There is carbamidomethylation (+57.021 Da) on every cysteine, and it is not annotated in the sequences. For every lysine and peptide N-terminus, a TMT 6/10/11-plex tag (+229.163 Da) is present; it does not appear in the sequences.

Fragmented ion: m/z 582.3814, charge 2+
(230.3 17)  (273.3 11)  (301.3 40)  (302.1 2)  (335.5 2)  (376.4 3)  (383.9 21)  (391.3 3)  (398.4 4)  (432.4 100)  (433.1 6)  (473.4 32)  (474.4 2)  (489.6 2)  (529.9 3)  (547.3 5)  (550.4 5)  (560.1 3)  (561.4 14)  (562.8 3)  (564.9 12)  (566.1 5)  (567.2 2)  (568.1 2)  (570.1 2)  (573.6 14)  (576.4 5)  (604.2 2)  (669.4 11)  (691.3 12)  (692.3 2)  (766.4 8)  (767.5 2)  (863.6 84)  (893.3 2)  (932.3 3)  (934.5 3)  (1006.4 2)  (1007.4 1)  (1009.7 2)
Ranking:
1) APPPVPK 0.90
Monoisotopic mass: 1162.7480 Da | Intensity explained: 77% | Bonds covered: 5 of 6 | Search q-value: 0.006 | Stretches of unproven order: P4-V5
Interpreted peaks: 432.4: y6²⁺; 863.6: y6; 301.3: b1; 473.4: y2; 383.9: y5²⁺; 573.6: precursor-H2O²⁺; 691.3: b5; 669.4: y4; 273.3: a1; 766.4: y5; 398.4: b2; 376.4: y1; 474.4: y2 13C; 335.5: y4²⁺; 692.3: b5 13C; 767.5: y5 13C

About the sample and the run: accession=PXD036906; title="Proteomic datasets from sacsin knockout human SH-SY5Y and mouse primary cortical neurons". The specimen is from Mus musculus. For digestion, trypsin was used. Spectra were acquired by CID fragmentation. Fragment tolerance: 0.5 m/z.